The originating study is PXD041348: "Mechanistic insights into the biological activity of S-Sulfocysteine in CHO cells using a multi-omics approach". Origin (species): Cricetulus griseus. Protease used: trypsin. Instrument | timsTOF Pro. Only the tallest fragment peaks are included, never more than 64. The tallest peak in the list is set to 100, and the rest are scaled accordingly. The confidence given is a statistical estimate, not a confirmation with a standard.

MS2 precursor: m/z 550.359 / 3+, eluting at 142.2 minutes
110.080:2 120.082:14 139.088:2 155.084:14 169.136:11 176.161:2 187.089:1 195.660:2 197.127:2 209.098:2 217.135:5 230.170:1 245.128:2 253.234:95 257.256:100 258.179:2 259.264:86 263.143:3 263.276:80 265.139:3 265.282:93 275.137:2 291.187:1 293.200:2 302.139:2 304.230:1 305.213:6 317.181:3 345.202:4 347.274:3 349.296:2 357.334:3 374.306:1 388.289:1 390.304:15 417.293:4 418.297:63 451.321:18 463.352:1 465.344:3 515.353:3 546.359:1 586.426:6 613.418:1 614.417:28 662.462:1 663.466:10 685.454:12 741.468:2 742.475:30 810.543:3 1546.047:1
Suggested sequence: [TMTpro]-IPVAGPFLVK[TMTpro]
Certainty: 0.99
Calculated mass: 1648.0573 Da
Backbone bonds with an ion: 8 of 9
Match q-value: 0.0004
From protein: Insulin-like growth factor 2 mRNA binding protein 3 (Igf2bp3, A0A8C2M2G3)
Taxon: Cricetulus griseus
Precursor neutral mass: 1648.055 Da
Explained peaks: 451.321 = y(1)+, 663.466 = y(3)+, 810.543 = y(4)+, 418.297 = b(1)+, 515.353 = b(2)+, 614.417 = b(3)+, 685.454 = b(4)+, 742.475 = b(5)+, 390.304 = a(1)+, 586.426 = a(3)+, 120.082 = Imm-F, 305.213 = tag ion